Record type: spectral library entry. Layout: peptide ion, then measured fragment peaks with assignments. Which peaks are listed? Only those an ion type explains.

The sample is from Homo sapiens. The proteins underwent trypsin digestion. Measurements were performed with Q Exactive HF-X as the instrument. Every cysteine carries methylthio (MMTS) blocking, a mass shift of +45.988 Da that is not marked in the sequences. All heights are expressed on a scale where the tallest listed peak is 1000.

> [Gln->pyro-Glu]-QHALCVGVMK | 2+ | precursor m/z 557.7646
	110.072/248 = immonium H
	129.103/310 = y1-H2O
	147.113/369 = y1
	221.103/547 = a2
	249.099/1000 = b2
	278.153/349 = y2
	320.136/963 = b3
	433.219/415 = b4
	533.312/247 = y5
	582.212/254 = b5
	682.301/250 = y6
	866.422/285 = y8
P(correct): 99%